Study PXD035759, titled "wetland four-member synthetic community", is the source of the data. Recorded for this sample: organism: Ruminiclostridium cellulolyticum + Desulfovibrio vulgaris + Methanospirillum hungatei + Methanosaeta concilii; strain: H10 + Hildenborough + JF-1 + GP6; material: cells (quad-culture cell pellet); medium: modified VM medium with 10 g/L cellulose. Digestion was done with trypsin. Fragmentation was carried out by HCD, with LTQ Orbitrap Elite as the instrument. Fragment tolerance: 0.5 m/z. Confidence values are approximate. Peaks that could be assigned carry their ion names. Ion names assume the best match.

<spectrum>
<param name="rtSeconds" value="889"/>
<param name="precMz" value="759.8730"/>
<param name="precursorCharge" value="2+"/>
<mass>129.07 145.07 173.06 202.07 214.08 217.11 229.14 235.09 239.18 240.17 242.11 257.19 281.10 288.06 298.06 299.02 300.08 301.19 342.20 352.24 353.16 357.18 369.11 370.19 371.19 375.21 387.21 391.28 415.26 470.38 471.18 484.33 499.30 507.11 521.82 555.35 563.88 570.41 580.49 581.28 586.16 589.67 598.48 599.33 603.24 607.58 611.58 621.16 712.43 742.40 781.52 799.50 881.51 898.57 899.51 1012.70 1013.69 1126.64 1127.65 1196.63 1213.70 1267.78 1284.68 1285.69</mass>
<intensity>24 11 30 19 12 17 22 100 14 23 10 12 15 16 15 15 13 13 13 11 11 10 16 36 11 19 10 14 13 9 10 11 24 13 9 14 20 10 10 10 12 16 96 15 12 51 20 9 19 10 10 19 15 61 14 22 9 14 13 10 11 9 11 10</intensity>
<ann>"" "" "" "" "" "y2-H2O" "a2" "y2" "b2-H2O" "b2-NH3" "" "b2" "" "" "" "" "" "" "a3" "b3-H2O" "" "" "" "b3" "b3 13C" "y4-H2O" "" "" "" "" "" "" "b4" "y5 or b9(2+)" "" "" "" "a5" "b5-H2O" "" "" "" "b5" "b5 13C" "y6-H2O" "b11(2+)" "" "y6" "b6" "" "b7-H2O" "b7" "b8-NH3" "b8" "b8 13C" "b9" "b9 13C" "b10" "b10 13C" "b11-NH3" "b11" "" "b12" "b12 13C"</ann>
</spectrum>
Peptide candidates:
1) KQIEVNSVNNSATD 99%
Formula: C61H103N19O26; Theoretical neutral mass: 1517.7322 Da; Mass error: -0.5 ppm; Cleavages seen: 11 of 13; Observed mass: 1517.731 Da; Specificity: one end was not made by the enzyme; Order not fixed by the main ion series: K1-Q2, T13-D14